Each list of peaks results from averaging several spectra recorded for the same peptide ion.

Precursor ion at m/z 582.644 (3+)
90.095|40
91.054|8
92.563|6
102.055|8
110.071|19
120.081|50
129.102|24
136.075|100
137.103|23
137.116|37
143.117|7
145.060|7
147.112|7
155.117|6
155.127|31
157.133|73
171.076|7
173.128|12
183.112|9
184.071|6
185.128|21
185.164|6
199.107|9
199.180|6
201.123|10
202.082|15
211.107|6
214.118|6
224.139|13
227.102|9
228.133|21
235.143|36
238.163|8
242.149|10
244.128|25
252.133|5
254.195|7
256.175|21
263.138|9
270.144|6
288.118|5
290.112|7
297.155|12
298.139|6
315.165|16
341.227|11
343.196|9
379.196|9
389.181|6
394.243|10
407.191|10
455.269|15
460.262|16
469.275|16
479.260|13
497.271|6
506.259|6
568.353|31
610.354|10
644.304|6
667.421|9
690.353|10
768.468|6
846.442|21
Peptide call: VYSGVVNSGDTVLNSVK(+8.01)
Assignment confidence: firm, 99%
Calculated mass: 1744.9087 Da
Bonds covered: 10 of 16
Protein: Elongation factor G (fusA, P0A6M8)
Species: Escherichia coli
Residues the ladder does not order: V1-Y2, S3-G4, V6-D10
Assigned peaks:
136.075 imm(Y)
137.116 y1-H2O
235.143 a2
155.127 y1
568.353 y5
244.128 internal SGV
315.165 internal LNS
455.269 y4
297.155 internal LNS-H2O
341.227 y3
407.191 b4
667.421 y6
343.196 internal SGVV
263.138 b2
379.196 a4
254.195 y2
768.468 y7
506.259 b5
389.181 b4-H2O

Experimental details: Derived from Escherichia coli. Fragmentation was done with HCD.